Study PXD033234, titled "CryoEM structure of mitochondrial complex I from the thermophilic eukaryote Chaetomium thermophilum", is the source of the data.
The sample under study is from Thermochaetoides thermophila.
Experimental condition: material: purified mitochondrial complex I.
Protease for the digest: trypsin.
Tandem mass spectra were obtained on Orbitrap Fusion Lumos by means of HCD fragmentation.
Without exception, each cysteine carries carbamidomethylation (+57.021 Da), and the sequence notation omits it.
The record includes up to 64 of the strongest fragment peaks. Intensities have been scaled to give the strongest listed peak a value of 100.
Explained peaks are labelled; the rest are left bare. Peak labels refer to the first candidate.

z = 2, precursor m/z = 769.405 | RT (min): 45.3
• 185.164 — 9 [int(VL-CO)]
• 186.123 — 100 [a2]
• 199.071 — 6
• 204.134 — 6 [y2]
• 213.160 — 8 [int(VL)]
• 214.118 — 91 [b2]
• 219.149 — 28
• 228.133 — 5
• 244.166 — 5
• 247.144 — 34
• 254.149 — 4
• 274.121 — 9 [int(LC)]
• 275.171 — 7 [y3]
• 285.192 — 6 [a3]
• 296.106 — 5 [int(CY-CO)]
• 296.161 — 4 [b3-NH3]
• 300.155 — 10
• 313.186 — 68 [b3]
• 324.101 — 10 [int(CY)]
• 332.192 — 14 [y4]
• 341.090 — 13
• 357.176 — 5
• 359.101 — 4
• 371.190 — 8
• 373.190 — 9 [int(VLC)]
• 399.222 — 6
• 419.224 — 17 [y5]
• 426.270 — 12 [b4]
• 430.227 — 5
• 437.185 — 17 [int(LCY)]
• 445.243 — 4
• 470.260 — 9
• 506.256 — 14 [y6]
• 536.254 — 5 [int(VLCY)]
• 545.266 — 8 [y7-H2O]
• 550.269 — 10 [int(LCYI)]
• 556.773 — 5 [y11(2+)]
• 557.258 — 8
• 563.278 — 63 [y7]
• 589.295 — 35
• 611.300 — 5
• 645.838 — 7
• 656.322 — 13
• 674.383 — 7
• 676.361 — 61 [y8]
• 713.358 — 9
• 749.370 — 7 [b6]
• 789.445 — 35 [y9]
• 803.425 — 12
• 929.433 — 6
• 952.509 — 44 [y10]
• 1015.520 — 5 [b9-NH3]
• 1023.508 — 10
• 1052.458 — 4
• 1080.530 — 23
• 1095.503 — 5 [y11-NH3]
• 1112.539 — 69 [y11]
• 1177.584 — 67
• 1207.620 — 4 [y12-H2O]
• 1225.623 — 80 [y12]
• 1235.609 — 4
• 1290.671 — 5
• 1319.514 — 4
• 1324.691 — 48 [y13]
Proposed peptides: {"NVVLCYILGSSGAGK": "99%"}
Formula: C67H112N18O21S
Calculated mass: 1536.7970 Da
Intensity explained: 70%
Bond coverage: 12 of 14
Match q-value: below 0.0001
From protein: Mitochondrial Rho GTPase (CTHT_0043990, G0S8Z5)
Observed mass: 1536.795 Da